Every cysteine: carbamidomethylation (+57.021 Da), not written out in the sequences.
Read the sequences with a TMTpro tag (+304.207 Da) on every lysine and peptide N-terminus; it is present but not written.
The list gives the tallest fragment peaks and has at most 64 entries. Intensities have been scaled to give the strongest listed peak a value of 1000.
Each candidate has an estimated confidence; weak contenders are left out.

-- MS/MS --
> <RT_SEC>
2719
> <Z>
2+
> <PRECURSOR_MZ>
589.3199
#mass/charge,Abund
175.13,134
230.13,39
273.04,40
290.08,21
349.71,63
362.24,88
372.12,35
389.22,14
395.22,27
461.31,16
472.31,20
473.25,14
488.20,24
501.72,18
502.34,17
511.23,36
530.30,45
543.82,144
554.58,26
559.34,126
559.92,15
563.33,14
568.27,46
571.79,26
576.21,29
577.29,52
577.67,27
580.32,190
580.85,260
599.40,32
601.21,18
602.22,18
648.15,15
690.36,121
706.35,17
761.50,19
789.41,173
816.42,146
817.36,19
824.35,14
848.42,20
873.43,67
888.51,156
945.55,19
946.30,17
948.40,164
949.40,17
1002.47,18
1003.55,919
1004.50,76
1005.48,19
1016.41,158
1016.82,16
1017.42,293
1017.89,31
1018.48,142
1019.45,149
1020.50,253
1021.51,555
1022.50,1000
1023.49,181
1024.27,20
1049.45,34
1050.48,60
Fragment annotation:
y1: 175.13
y2: 290.08
y3: 389.22
y4: 488.20
y7: 816.42
b1: 362.24
b3: 530.30
b4: 690.36
b5: 789.41
b6: 888.51
b7: 1003.55
y2-NH3: 273.04
y3-NH3: 372.12
parent-H2O^2: 580.32
y7 M+1: 817.36
b7 M+1: 1004.50
Ranking: {"GPACVVDR": "99%"}
Modified residues: only the fixed ones
Monoisotopic mass: 1176.6246 Da
Precursor error: +0.6 ppm
Matched intensity: 33%
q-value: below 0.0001
Source protein: DUF4232 domain-containing protein (KY5_5273c, A0A291QF04)
Neutral mass: 1176.625 Da
Order taken from the database: P2-A3

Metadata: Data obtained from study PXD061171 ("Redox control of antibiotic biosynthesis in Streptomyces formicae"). Species of origin: Streptomyces formicae. The sample: material: whole-cell biomass; medium: SFM agar; time: 5 days growth. Proteins were cut into peptides with trypsin. The instrument in this experiment was Orbitrap Eclipse; ions were fragmented by CID. Fragment masses are of low resolution, good to about 0.5 m/z.